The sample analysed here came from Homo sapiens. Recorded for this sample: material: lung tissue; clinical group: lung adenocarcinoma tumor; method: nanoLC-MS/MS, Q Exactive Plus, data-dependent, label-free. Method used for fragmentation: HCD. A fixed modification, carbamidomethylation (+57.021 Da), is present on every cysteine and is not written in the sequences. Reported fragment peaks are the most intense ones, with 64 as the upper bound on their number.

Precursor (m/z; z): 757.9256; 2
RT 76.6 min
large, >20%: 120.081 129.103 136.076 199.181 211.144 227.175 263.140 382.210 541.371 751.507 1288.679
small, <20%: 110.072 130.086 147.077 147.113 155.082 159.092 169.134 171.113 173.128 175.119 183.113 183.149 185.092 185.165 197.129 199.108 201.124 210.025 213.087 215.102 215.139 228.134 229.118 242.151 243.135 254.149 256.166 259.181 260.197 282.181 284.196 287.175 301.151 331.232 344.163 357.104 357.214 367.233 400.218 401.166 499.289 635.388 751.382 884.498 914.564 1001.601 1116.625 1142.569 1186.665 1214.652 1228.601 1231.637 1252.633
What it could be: {"LIGN(deam)DSYPIPIALK": "firm, 99%"}
Modified residues: deamidation on N4; Theoretical neutral mass: 1513.8392 Da; Precursor error: -1.7 ppm; Matched intensity: 62%; Backbone bonds with an ion: 10 of 13; Protein match: Cell cycle control protein 50A (TMEM30A, Q9NV96); Protein's organism: Homo sapiens; Precursor neutral mass: 1513.837 Da
Peak annotations: [(199.181, "a2"), (541.371, "y5"), (1288.679, "y12"), (751.507, "y7"), (129.103, "y1-18"), (227.175, "b2"), (136.076, "Y immonium"), (211.144, "internal PI"), (183.149, "internal PI-28"), (1001.601, "y9"), (282.181, "internal PIA"), (147.113, "y1"), (331.232, "y3"), (914.564, "y8"), (1116.625, "y10"), (171.113, "internal IG"), (401.166, "internal IGN(deam)D"), (1231.637, "y11"), (260.197, "y2"), (284.196, "b3"), (130.086, "y1-17")]